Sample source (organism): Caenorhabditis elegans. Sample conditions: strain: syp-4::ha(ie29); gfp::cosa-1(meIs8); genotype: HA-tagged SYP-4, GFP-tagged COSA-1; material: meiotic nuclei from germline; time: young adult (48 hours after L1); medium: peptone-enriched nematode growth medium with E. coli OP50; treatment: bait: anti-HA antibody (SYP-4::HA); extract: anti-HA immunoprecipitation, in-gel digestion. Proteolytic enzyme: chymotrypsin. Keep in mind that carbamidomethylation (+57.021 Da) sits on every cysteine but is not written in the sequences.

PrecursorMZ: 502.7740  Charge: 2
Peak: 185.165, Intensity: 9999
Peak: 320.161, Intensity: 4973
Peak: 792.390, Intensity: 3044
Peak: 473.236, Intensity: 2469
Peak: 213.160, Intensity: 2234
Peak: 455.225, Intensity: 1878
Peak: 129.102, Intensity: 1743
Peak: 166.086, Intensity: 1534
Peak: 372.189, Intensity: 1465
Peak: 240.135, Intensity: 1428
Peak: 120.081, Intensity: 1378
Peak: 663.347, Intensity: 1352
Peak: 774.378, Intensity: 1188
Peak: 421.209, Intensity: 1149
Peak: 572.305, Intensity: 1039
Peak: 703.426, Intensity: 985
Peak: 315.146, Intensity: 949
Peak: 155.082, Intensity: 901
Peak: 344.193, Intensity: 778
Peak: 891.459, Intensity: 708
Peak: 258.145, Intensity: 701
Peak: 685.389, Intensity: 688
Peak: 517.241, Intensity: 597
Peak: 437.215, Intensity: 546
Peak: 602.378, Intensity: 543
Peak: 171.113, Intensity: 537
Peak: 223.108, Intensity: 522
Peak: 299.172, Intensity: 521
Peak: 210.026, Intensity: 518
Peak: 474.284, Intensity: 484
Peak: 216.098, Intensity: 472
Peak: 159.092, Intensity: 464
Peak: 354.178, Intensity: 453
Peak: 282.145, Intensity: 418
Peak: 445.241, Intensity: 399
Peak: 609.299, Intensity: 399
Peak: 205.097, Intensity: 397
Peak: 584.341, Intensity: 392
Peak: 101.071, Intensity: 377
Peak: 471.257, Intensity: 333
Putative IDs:
* LVEKNTPGF (confidence 0.99)
Chemical formula: C46H73N11O14; Theoretical neutral mass: 1003.5338 Da; Error: -0.4 ppm; Explained intensity: 77%; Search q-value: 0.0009; Protein: Isovaleryl-CoA dehydrogenase, mitochondrial (ivd-1, G5EEH6)
Peak labels:
Peak: 185.165, Intensity: 9999 = a2
Peak: 320.161, Intensity: 4973 = y3
Peak: 792.390, Intensity: 3044 = y7
Peak: 473.236, Intensity: 2469 = EKNT internal
Peak: 213.160, Intensity: 2234 = b2
Peak: 455.225, Intensity: 1878 = unknown
Peak: 129.102, Intensity: 1743 = unknown
Peak: 166.086, Intensity: 1534 = y1
Peak: 372.189, Intensity: 1465 = EKN internal
Peak: 240.135, Intensity: 1428 = EK-H2O internal
Peak: 120.081, Intensity: 1378 = immonium F
Peak: 663.347, Intensity: 1352 = y6
Peak: 774.378, Intensity: 1188 = y7-H2O
Peak: 421.209, Intensity: 1149 = y4
Peak: 572.305, Intensity: 1039 = unknown
Peak: 703.426, Intensity: 985 = unknown
Peak: 315.146, Intensity: 949 = unknown
Peak: 155.082, Intensity: 901 = PG internal
Peak: 344.193, Intensity: 778 = KNT internal
Peak: 891.459, Intensity: 708 = y8
Peak: 258.145, Intensity: 701 = EK internal
Peak: 685.389, Intensity: 688 = b6
Peak: 517.241, Intensity: 597 = y5-H2O
Peak: 437.215, Intensity: 546 = unknown
Peak: 602.378, Intensity: 543 = unknown
Peak: 171.113, Intensity: 537 = unknown
Peak: 223.108, Intensity: 522 = y2
Peak: 299.172, Intensity: 521 = unknown
Peak: 210.026, Intensity: 518 = unknown
Peak: 474.284, Intensity: 484 = unknown
Peak: 216.098, Intensity: 472 = NT internal
Peak: 159.092, Intensity: 464 = unknown
Peak: 354.178, Intensity: 453 = EKN-H2O internal
Peak: 282.145, Intensity: 418 = unknown
Peak: 445.241, Intensity: 399 = unknown
Peak: 609.299, Intensity: 399 = unknown
Peak: 205.097, Intensity: 397 = y2-H2O
Peak: 584.341, Intensity: 392 = b5
Peak: 101.071, Intensity: 377 = unknown
Peak: 471.257, Intensity: 333 = VEKN internal